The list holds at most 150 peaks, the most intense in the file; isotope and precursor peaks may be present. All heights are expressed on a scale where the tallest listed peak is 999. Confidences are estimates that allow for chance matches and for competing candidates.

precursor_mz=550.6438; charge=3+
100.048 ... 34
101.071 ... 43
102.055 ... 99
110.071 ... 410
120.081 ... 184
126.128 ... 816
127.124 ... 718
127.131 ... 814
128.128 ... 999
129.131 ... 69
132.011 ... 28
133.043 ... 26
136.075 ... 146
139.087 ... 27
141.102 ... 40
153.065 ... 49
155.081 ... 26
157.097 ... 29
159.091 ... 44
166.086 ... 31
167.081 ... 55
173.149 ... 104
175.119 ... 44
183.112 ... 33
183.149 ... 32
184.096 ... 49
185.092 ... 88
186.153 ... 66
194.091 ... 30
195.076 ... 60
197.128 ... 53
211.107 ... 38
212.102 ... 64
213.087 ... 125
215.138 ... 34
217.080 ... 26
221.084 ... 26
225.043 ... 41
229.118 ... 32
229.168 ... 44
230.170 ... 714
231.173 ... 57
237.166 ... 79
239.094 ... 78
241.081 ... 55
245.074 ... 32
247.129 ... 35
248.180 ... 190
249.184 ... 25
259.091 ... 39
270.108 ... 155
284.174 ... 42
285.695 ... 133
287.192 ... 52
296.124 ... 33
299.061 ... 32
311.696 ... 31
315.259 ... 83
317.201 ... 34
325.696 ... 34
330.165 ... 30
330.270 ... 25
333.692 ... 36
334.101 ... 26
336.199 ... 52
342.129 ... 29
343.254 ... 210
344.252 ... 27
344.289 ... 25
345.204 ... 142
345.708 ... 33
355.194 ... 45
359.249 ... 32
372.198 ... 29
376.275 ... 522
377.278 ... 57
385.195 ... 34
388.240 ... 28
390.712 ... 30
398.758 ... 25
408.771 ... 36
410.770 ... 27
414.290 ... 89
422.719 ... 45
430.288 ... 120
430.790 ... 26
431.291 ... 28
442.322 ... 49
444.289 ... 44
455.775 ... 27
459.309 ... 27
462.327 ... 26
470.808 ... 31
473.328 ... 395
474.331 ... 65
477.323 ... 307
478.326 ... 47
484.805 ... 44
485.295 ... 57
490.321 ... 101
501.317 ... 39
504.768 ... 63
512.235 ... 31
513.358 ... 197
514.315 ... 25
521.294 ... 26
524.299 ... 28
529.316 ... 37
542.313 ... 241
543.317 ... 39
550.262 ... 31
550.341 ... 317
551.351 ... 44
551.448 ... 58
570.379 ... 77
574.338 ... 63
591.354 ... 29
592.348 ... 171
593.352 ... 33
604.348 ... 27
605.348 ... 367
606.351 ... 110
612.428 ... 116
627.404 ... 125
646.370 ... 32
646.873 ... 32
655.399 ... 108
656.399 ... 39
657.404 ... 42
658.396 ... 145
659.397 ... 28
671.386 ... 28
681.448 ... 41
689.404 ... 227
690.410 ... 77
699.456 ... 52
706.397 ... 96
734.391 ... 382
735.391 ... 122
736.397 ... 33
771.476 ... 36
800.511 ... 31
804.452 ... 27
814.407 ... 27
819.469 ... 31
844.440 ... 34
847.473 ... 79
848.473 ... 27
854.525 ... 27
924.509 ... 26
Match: (tmt)-LFDEINPDTK(tmt), probability 99%
Modifications: a TMT 6/10/11-plex tag on the N-terminus and a TMT 6/10/11-plex tag on K10
Calculated monoisotopic mass: 1648.9078 Da
Precursor error: +1.1 ppm
Explained intensity: 54%
Bonds covered: 9 of 9
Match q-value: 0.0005
Measured neutral mass: 1648.910 Da
Order not fixed by the main ion series: none
Peak assignments:
Imm-E: 102.055
Imm-F: 120.081
reporter ion: 126.128
reporter ion: 127.124
reporter ion: 127.131
reporter ion: 128.128
reporter ion: 129.131
whole tag: 230.170
whole tag isotope: 231.173
a1: 315.259
y4-H2O 2+: 336.199
b1: 343.254
y4 2+: 345.204
y4 2+ isotope: 345.708
y1-NH3: 359.249
y1: 376.275
y1 isotope: 377.278
y2-H2O: 459.309
a2: 462.327
y2: 477.323
y2 isotope: 478.326
b2: 490.321
y3-H2O: 574.338
y3: 592.348
y3 isotope: 593.352
b3: 605.348
b3 isotope: 606.351
y4-H2O: 671.386
y4: 689.404
y4 isotope: 690.410
a4: 706.397
b4: 734.391
b4 isotope: 735.391
b4 2nd isotope: 736.397
b5: 847.473
b5 isotope: 848.473

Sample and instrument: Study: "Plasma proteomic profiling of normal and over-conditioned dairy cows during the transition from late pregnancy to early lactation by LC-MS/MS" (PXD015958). The sample is from Bos taurus. The study asks how the plasma proteome of dairy cows changes during the transition from late pregnancy to early lactation, and whether it differs between over-conditioned (high body condition score) and normal cows. Plasma from 5 cows per group at days -49, +7 and +21 relative to calving was measured by TMT 10plex quantitative proteomics, with a pooled internal standard in each plex. Sample details: strain: Holstein; material: blood plasma. The sample was digested using trypsin. Note that the instrument was Q Exactive Plus.